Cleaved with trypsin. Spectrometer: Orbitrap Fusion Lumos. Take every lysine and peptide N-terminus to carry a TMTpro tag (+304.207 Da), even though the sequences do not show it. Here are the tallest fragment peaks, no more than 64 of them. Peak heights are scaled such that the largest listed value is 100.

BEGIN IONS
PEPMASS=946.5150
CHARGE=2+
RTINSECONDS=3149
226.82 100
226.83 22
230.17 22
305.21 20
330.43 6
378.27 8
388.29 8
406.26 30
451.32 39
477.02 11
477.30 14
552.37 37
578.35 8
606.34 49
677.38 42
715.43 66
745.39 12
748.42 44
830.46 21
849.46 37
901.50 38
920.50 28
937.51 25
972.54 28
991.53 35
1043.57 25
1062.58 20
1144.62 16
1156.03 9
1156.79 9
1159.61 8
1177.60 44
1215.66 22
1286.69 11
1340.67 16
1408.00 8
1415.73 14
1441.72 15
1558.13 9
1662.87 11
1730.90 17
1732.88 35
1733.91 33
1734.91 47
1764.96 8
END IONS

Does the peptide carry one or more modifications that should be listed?
No, none to report.

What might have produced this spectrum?
TAEAATAAADYTK [0.99]

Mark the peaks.
451.32 = y_1 +K, 552.37 = y_2 +T, 715.43 = y_3 +Y, 830.46 = y_4 +D, 901.50 = y_5 +A, 972.54 = y_6 +A, 1043.57 = y_7 +A, 1144.62 = y_8 +T, 1215.66 = y_9 +A, 1286.69 = y_10 +A, 1415.73 = y_11 +E, 406.26 = b_1 +T, 477.30 = b_2 +A, 606.34 = b_3 +E, 677.38 = b_4 +A, 748.42 = b_5 +A, 849.46 = b_6 +T, 920.50 = b_7 +A, 991.53 = b_8 +A, 1062.58 = b_9 +A, 1177.60 = b_10 +D, 1340.67 = b_11 +Y, 1441.72 = b_12 +T, 378.27 = a_1, 578.35 = a_3, 937.51 = precursor-H2O++, 305.21 = tag ion

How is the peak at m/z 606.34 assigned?
Identity of m/z 606.34: b_3 - the first 3 residues (TAE), charge 1+.

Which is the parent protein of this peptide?
Coiled coil domain-containing protein (Bd3498, Q6MHP2), residues 29 to 41.

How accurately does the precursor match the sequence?
Against the calculated m/z of 946.5165, the error is -1.6 ppm.